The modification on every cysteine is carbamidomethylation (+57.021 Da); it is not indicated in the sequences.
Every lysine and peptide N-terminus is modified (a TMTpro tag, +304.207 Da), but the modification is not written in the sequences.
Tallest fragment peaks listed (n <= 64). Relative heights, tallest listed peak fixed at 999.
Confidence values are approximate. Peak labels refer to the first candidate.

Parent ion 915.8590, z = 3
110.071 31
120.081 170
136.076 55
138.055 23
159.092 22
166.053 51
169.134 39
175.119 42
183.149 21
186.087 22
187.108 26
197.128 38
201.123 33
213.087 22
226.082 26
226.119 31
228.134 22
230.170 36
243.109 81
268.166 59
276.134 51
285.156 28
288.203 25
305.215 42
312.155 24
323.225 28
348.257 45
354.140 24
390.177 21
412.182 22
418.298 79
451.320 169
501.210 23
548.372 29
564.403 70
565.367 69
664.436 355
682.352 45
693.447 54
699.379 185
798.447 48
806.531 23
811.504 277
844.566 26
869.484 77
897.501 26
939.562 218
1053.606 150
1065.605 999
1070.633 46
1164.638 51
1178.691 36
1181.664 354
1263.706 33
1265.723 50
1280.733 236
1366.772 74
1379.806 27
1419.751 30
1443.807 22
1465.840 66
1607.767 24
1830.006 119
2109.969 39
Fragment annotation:
  175.119 y(1)
  288.203 y(2)
  699.379 y(6)
  798.447 y(7)
  869.484 y(8)
  1065.605 y(10)
  1178.691 y(11)
  1265.723 y(12)
  1366.772 y(13)
  1465.840 y(14)
  1164.638 y(21)^2
  418.298 b(1)
  565.367 b(2)
  664.436 b(3)
  811.504 b(4)
  939.562 b(5)
  1053.606 b(6)
  1181.664 b(7)
  1280.733 b(8)
  1379.806 b(9)
  682.352 y(6)-17
  1263.706 b(8)-17
  169.134 int. PV-28
  186.087 int. QG
  197.128 int. PV
  201.123 int. VT
  226.119 int. PQ
  228.134 int. QV
  243.109 int. QN
  268.166 int. PVA
  276.134 int. FQ
  390.177 int. FQN
  412.182 int. PQGE
  120.081 imm. F
  305.215 tag ion
Rank 1: IFVFQNQVVTSIPVAVPQGEIR (high, 99%)
Monoisotopic mass: 2744.5550 Da; Precursor error: +0.1 ppm; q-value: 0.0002; Source protein: Transmembrane protein 231 (Tmem231, Q5FVM1); Position in protein: 289-310; Taxon: Rattus norvegicus; Residues whose order the peaks leave open: P13-V14, P17-E20

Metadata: This sample is of Rattus norvegicus origin. Experimental condition: material: hippocampus; time: young adult (8 weeks old at start); tmt mix: ethanol gavage and water gavage rats; fraction: 21. Digestion protease: trypsin. What were the spectra measured on? Q Exactive HF.